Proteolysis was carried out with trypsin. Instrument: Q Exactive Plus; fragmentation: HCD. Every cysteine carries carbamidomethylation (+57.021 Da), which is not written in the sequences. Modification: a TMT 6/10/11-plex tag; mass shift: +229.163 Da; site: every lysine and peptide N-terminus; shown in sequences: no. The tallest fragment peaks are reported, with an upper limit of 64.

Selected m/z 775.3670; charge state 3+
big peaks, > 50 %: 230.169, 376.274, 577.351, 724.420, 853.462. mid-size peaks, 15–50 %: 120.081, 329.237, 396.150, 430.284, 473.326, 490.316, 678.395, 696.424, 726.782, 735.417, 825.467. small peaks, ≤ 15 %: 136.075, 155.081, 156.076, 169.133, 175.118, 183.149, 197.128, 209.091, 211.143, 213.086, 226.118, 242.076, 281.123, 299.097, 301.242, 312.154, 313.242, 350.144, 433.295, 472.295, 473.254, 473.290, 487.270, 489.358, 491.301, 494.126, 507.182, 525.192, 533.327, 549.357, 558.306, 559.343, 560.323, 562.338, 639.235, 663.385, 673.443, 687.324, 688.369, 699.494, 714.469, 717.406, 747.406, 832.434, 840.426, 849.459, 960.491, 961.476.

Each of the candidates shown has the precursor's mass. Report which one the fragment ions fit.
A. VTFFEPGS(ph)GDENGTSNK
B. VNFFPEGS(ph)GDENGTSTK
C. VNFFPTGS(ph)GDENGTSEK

VTFFEPGS(ph)GDENGTSNK, labeled A. Per candidate, the matched b and y ions number 10 for A, 2 for B and 2 for C.

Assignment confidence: 99%
Labelled peaks: Imm-F (120.081); int PG (155.081); intact tag (230.169); a1 (301.242); b1 (329.237); y1 (376.274); b2 (430.284); y2-NH3 (473.290); y2 (490.316); int PGS(ph)GD (494.126); a3 (549.357); b3-H2O (559.343); y3-NH3 (560.323); b3 (577.351); y4 (678.395); y12-H3PO4²⁺ (687.324); a4 (696.424); y5-H2O (717.406); b4 (724.420); y5 (735.417); a5 (825.467); y6-NH3 (832.434); y6 (849.459); b5 (853.462); y7-H2O (960.491); y7-NH3 (961.476)